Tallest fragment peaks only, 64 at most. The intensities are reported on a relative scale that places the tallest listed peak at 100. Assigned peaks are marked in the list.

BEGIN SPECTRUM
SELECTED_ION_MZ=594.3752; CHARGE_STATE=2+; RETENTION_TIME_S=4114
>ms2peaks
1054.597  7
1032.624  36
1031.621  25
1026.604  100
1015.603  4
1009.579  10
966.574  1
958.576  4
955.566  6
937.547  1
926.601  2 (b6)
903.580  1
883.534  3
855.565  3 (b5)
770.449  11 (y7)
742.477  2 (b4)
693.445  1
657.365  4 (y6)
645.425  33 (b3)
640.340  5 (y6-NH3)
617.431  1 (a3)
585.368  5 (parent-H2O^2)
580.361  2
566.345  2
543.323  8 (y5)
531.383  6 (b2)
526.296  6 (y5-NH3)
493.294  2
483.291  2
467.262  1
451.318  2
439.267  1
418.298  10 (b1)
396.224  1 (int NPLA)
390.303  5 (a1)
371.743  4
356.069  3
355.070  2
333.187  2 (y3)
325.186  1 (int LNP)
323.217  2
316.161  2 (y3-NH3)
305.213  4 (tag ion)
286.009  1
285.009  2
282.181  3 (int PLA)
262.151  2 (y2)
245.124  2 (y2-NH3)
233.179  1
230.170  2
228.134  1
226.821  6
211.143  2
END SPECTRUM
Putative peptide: (+304.21)-ILNPLASR
Confidence: almost certain, 99%
Monoisotopic mass: 1186.7358 Da
Precursor mass error: -0.0 ppm
Share of listed intensity explained: 33%
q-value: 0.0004

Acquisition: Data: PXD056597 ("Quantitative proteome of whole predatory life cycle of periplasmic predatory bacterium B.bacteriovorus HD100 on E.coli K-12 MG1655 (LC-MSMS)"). The sample comes from Bdellovibrio bacteriovorus HD100. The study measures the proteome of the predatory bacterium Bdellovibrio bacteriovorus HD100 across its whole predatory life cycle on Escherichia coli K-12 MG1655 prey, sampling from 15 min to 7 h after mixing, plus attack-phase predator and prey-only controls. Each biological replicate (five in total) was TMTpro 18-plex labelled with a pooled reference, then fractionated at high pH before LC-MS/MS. Sample conditions: strain: HD100 and K-12 MG1655; material: cell pellet; genotype: wild type; medium: Ca/HEPES buffer. The digest was prepared with trypsin. Instrument | Orbitrap Fusion Lumos.